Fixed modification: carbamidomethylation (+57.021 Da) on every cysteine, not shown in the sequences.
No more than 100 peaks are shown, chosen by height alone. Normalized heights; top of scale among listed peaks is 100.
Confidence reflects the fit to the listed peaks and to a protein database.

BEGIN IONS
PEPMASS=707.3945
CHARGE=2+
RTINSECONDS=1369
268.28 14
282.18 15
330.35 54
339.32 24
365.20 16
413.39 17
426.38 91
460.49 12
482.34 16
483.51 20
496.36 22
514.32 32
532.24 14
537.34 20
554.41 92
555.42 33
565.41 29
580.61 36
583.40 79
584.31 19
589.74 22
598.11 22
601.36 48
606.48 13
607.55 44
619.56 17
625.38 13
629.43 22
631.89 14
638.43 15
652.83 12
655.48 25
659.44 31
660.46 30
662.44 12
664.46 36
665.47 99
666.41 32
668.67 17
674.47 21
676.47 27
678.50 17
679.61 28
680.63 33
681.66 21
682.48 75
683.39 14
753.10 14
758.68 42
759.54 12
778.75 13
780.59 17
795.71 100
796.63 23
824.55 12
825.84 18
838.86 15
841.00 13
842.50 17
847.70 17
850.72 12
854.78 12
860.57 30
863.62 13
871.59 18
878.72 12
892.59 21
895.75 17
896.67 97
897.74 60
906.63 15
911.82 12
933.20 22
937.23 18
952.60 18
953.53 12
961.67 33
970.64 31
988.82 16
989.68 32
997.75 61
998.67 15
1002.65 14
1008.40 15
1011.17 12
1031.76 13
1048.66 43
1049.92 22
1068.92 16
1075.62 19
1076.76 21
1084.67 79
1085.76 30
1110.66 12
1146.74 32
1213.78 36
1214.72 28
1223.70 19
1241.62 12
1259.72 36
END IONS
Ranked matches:
  SLESTTLQQSALK[Label:13C(6)15N(2)] (confidence 0.99)
Modifications: a heavy SILAC label on K13; Formula: C53[13C]6H104N14[15N]2O23; Calculated mass: 1412.7602 Da; Mass error: +10.1 ppm; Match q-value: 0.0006; Species: Mus musculus; Order not shown by the fragments: S1-L2
Explained peaks:
y(2): 268.28
b(3): 330.35
y(3): 339.32
y(4): 426.38
y(5): 554.41
y(5) isotope: 555.42
b(6)-H2O: 601.36
y(11)++: 607.55
b(6): 619.56
y(6): 682.48
y(6) isotope: 683.39
y(7): 795.71
y(7) isotope: 796.63
b(8)-H2O: 842.50
b(8): 860.57
y(8): 896.67
y(8) isotope: 897.74
b(9)-H2O: 970.64
y(9): 997.75
y(9) isotope: 998.67
b(10): 1075.62
y(10): 1084.67
y(10) isotope: 1085.76
b(11): 1146.74
y(11): 1213.78
y(11) isotope: 1214.72
b(12): 1259.72

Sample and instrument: Derived from Mus musculus. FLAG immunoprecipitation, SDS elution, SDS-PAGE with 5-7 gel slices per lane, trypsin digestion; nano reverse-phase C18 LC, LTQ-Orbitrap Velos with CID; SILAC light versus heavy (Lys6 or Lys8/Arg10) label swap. The sample: material: embryonic stem cells; silac mix: empty vector IP (light) vs Tet1 FLAG IP (heavy). Protease for the digest: trypsin. Fragmentation: CID; instrument: LTQ Orbitrap Velos. The fragment scans are low resolution (about ±0.5 m/z).